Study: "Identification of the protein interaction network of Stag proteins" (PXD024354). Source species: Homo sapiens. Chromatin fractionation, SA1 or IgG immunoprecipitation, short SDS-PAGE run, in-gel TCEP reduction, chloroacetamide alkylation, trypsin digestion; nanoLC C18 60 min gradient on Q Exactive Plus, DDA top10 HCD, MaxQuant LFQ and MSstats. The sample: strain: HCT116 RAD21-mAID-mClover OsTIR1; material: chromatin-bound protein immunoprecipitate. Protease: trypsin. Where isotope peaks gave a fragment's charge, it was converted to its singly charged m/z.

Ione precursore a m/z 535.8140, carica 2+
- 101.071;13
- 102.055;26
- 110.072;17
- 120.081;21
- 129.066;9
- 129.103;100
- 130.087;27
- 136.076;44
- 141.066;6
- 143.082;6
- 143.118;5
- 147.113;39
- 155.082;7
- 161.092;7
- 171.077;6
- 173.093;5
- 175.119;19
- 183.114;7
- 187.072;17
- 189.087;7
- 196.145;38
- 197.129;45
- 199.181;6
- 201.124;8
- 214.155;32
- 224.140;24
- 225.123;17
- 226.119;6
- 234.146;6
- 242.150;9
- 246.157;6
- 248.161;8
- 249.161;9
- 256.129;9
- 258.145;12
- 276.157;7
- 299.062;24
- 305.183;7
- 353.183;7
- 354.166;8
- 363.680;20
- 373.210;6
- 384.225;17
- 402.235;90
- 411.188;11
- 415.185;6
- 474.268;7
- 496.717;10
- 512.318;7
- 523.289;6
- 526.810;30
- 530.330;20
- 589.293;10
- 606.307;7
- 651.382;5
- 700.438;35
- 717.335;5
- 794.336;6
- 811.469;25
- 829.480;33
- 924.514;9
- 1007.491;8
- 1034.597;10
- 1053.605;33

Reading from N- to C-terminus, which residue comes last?
The residue is lysine (K).

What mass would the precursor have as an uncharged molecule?
A neutral mass of 1069.613 Da follows from (m/z − 1.00728) × 2.

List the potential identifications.
QLEGLKPGTK
Probability correct: 0.99
Alternatives: -

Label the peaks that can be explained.
101.071 is a1 | 102.055 is immonium E | 129.103 is y1-H2O | 130.087 is y1-NH3 | 147.113 is y1 | 155.082 is internal-PG | 187.072 is internal-EG | 214.155 is a2 | 224.140 is b2-H2O | 225.123 is b2-NH3 | 242.150 is b2 | 248.161 is y2 | 256.129 is internal-PGT | 305.183 is y3 | 353.183 is b3-H2O | 354.166 is b3-NH3 | 384.225 is y4-H2O | 402.235 is y4 | 411.188 is b4-NH3 | 512.318 is y5-H2O | 523.289 is b5-H2O | 526.810 is p-H2O^2 | 530.330 is y5 | 651.382 is b6-H2O | 700.438 is y7 | 811.469 is y8-H2O | 829.480 is y8 | 924.514 is b9

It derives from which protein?
Pogo transposable element with ZNF domain (POGZ, Q7Z3K3), residues 678 to 687.

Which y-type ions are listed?
y1, y2, y3, y4, y5, y7 and y8.